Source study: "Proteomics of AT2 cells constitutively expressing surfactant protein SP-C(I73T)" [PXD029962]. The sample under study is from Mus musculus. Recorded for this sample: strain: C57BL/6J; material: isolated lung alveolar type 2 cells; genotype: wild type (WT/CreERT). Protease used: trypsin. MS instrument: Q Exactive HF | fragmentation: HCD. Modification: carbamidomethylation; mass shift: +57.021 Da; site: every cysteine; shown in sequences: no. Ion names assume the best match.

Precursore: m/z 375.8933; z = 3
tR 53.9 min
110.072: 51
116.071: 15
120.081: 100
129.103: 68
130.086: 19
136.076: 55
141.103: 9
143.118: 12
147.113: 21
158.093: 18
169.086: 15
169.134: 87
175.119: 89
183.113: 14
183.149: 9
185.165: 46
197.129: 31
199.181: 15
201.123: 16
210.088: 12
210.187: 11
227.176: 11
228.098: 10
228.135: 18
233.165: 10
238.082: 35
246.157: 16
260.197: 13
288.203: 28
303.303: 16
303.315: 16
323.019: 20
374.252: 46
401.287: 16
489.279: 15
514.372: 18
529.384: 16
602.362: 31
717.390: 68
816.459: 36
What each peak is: 158.093 [y1-NH3], 175.119 [y1], 185.165 [a2], 246.157 [y2], 374.252 [y3], 489.279 [y4], 602.362 [y5], 717.390 [y6], 816.459 [y7]
Hits:
1. VLPVDLDKAR [98%]
Formula: C50H88N14O15
Precursor error: +2.4 ppm
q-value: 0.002
Protein match: Oxygen-regulated protein 1 (Rp1, P56716)
Species: Mus musculus